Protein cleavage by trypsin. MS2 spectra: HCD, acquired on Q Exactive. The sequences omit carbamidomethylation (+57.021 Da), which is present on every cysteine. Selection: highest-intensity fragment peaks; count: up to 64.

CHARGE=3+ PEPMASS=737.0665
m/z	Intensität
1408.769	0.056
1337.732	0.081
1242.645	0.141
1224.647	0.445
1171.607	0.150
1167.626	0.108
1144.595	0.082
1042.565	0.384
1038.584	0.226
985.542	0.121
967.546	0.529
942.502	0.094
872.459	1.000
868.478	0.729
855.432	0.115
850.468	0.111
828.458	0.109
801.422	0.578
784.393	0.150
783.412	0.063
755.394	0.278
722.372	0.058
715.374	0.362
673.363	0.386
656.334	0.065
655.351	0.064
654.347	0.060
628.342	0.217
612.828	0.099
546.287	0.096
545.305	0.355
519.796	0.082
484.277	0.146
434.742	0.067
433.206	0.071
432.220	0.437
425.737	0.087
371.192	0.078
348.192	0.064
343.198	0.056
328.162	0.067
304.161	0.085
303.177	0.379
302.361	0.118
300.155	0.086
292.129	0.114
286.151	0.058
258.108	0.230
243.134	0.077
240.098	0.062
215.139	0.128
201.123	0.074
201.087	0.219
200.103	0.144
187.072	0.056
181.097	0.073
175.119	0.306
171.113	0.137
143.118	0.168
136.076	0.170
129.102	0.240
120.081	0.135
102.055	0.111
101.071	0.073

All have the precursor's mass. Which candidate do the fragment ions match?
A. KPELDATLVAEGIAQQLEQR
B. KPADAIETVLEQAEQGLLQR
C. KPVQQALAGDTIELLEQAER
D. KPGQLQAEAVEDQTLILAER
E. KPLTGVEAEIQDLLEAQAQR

A

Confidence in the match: 99%
Fragment assignments: 101.071 = imm(Q), 102.055 = imm(E), 143.118 = VA-CO internal, 171.113 = VA internal, 175.119 = y1, 187.072 = DA internal, 200.103 = AQ internal, 201.087 = AE internal, 215.139 = TL internal, 240.098 = EQ-H2O internal, 243.134 = EL internal, 258.108 = EQ internal, 286.151 = y2-NH3, 300.155 = LDA internal, 303.177 = y2, 328.162 = AQQ internal, 371.192 = QLE internal, 425.737 = b8-H2O²⁺, 432.220 = y3, 434.742 = b8²⁺, 484.277 = b9²⁺, 519.796 = b10²⁺, 545.305 = y4, 612.828 = b12²⁺, 654.347 = b6, 655.351 = y5-H2O, 656.334 = y5-NH3, 673.363 = y5, 755.394 = b7, 783.412 = y6-H2O, 784.393 = y6-NH3, 801.422 = y6, 850.468 = b8-H2O, 855.432 = y7-NH3, 868.478 = b8, 872.459 = y7, 967.546 = b9, 985.542 = y8, 1038.584 = b10, 1042.565 = y9, 1167.626 = b11, 1171.607 = y10, 1224.647 = b12, 1242.645 = y11, 1337.732 = b13, 1408.769 = b14
Probably mixed in: YQATFTELITTNISPEIGGR, charge 3, m/z 737.72; its peaks: 292.129 = b2, 628.342 = y6, 715.374 = y7, 828.458 = y8, 942.502 = y9, 1144.595 = y11